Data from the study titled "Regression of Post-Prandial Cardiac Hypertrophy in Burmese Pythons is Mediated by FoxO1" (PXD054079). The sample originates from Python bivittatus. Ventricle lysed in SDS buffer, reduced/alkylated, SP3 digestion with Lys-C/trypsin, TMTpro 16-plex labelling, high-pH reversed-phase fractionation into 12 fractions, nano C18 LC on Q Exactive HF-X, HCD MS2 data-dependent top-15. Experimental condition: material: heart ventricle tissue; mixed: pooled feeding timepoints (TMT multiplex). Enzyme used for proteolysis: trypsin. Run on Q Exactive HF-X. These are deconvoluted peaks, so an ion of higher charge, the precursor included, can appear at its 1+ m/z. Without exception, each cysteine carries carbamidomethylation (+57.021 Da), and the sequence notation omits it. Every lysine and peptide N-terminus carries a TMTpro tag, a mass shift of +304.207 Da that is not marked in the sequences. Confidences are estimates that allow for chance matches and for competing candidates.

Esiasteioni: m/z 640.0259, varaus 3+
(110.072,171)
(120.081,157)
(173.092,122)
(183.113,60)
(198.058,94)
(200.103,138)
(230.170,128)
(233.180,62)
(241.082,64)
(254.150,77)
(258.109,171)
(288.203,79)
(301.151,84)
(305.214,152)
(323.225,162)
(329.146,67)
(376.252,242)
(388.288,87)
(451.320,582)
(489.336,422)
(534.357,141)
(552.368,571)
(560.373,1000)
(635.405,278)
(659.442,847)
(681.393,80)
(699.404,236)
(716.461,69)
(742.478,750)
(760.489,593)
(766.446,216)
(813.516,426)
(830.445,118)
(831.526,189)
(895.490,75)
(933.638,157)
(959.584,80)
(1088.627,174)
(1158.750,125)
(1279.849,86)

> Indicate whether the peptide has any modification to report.
Yes, report oxidation on M10.

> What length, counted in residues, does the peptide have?
It has 12 residues.

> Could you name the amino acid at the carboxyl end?
K, lysine.

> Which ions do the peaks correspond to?
y1+	451.320
y2+	552.368
y3+	699.404
y4+	830.445
b1+	376.252
b2+	489.336
b3+	560.373
b4+	659.442
b5+	760.489
b6+	831.526
b7+	959.584
b8+	1088.627
y2-H2O+	534.357
y3-CH4SO+	635.405
y3-H2O+	681.393
y4-CH4SO+	766.446
y5-CH4SO+	895.490
b5-H2O+	742.478
b6-H2O+	813.516
TA internal	173.092
AQ internal	200.103
QE internal	258.109
TAQ internal	301.151
AQE internal	329.146
tag ion	305.214

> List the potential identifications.
- AIAVTAQEMM(ox)TK (99%)

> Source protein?
Talin-2 isoform X1 (TLN2, A0A9F2NHH7), residues 1864 to 1875.

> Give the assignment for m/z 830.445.
m/z 830.445 = y4+; the last 4 residues (MMTK), charge 1+.

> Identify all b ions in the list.
b1, b2, b3, b4, b5, b6, b7 and b8.

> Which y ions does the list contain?
y1, y2, y3 and y4.